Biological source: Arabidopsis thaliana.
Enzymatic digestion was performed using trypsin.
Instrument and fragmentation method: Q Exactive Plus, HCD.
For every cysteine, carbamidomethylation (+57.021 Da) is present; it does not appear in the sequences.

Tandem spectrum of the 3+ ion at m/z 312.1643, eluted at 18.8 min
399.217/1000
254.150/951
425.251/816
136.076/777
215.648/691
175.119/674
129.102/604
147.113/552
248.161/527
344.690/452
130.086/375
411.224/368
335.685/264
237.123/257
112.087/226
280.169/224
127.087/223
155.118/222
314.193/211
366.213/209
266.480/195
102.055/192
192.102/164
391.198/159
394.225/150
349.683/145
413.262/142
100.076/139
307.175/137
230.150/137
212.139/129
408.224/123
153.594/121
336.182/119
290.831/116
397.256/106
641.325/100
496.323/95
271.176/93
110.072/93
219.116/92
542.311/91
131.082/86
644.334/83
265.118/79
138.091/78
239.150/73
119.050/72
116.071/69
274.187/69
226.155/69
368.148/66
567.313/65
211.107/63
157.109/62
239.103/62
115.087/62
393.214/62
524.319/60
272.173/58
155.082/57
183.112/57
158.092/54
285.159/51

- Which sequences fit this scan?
  M[Oxidation]VEEVRR (very high, 99%)

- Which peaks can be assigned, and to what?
  y1	175.119
y3++	215.648
y4++	280.169
y5++	344.690
y6++	394.225
y1-H2O	157.109
y1-NH3	158.092
y2-NH3	314.193
y3-NH3	413.262
y5-H2O++	335.685
b2-CH4SO	183.112
a2	219.116
prec-CH4SO+++	290.831
Imm-E	102.055
Imm-R-NH3	112.087

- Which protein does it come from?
  Pyrophosphate-energized vacuolar membrane proton pump 1 (AVP1, P31414), residues 608 to 614; number of other genes with the same peptide: 1.